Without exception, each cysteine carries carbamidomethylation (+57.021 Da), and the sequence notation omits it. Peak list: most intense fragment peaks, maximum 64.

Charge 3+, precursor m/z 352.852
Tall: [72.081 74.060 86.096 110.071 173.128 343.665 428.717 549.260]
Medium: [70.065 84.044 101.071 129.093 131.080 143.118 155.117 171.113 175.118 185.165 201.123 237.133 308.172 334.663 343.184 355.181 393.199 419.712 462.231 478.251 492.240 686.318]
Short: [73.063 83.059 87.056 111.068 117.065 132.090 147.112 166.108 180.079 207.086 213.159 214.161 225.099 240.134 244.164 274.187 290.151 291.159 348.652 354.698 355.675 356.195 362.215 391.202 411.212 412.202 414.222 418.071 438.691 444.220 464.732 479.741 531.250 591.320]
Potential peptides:
1. TVAVHSTADR (confidence 99%)
Mods: none | Calculated mass: 1055.5360 Da | Matched intensity: 68% | Bonds covered: 7 of 9 | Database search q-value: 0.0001 | Protein match: Biotin carboxylase (accC, A0ABR6VE93) | Location: 31-40 | Taxon: Pseudomonas taiwanensis | Precursor neutral mass: 1055.534 Da | Residues the ladder does not order: T7-D9
Marked peaks: y1 +R at 175.118 | y4 +TAD at 462.231 | y5 +S at 549.260 | y6 +H at 686.318 | y6++ at 343.665 | y7++ +V at 393.199 | y8++ +A at 428.717 | y9++ +V at 478.251 | b2 +TV at 201.123 | y4-H2O at 444.220 | y5-H2O at 531.250 | y6-H2O++ at 334.663 | y8-H2O++ at 419.712 | a1 at 74.060 | a2 at 173.128 | a3 at 244.164 | internal VA-CO at 143.118 | internal VA at 171.113 | internal HS-H2O at 207.086 | internal HS at 225.099 | internal VH at 237.133 | internal AVH at 308.172 | immonium V at 72.081 | immonium H at 110.071

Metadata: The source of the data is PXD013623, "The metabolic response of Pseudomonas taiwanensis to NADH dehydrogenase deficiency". organism=Pseudomonas taiwanensis. Digestion of the proteins employed trypsin. Recorded on 6550 iFunnel Q-TOF LC/MS.